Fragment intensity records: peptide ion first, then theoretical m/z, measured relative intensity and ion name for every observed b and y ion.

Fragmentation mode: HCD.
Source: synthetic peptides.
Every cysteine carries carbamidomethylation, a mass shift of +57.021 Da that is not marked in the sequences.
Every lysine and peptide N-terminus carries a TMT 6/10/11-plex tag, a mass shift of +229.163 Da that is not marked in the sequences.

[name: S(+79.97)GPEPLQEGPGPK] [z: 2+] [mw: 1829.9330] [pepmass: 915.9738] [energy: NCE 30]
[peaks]
376.276 = 12.0 [y1]
397.169 = 50.0 [b1]
454.190 = 10.0 [b2]
473.328 = 48.0 [y2]
530.350 = 12.0 [y3]
551.243 = 1.0 [b3]
576.335 = 11.0 [y9^2+]
627.403 = 64.0 [y4]
680.285 = 39.0 [b4]
684.424 = 100.0 [y5]
689.382 = 3.0 [y11^2+]
717.893 = 3.0 [y12^2+]
813.467 = 37.0 [y6]
890.422 = 11.0 [b6]
941.525 = 21.0 [y7]
1018.481 = 7.0 [b7]
1054.609 = 3.0 [y8]
1147.523 = 10.0 [b8]
1151.662 = 46.0 [y9]
1204.545 = 5.0 [b9]
1280.705 = 2.0 [y10]
1358.619 = 2.0 [b11]
1377.758 = 8.0 [y11]
1434.779 = 18.0 [y12]

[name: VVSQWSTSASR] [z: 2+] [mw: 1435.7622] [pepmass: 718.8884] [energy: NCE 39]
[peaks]
175.119 = 60.0 [y1]
262.151 = 7.0 [y2]
329.239 = 100.0 [b1]
333.188 = 7.0 [y3]
420.220 = 10.0 [y4]
428.307 = 42.0 [b2]
505.239 = 1.0 [y9^2+]
515.339 = 20.0 [b3]
521.268 = 7.0 [y5]
608.300 = 13.0 [y6]
643.398 = 45.0 [b4]
794.379 = 14.0 [y7]
829.477 = 13.0 [b5]
916.509 = 10.0 [b6]
922.438 = 7.0 [y8]
1009.470 = 30.0 [y9]
1017.557 = 4.0 [b7]
1104.589 = 4.0 [b8]
1108.538 = 43.0 [y10]
1175.626 = 2.0 [b9]
1262.658 = 9.0 [b10]

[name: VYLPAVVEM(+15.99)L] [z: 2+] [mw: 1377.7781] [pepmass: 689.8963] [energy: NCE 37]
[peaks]
132.102 = 3.0 [y1]
279.137 = 29.0 [y2]
329.239 = 19.0 [b1]
408.180 = 3.0 [y3]
492.302 = 38.0 [b2]
507.248 = 1.0 [y4]
605.386 = 90.0 [b3]
702.439 = 7.0 [b4]
773.476 = 100.0 [b5]
872.544 = 69.0 [b6]
971.613 = 14.0 [b7]
1100.655 = 5.0 [b8]

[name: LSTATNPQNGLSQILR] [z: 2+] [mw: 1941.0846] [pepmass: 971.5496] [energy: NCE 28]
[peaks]
175.119 = 39.0 [y1]
288.203 = 9.0 [y2]
343.254 = 74.0 [b1]
401.287 = 8.0 [y3]
430.286 = 37.0 [b2]
529.346 = 7.0 [y4]
531.334 = 33.0 [b3]
563.322 = 4.0 [y10^2+]
602.371 = 45.0 [b4]
616.378 = 15.0 [y5]
703.419 = 38.0 [b5]
729.462 = 4.0 [y6]
786.483 = 14.0 [y7]
800.426 = 5.0 [y15^2+]
817.462 = 100.0 [b6]
900.526 = 14.0 [y8]
914.514 = 4.0 [b7]
1028.585 = 5.0 [y9]
1042.573 = 12.0 [b8]
1125.637 = 76.0 [y10]
1156.616 = 13.0 [b9]
1213.637 = 3.0 [b10]
1239.680 = 25.0 [y11]
1340.728 = 23.0 [y12]
1411.765 = 14.0 [y13]
1599.845 = 25.0 [y15]
1654.896 = 5.0 [b14]
1767.980 = 5.0 [b15]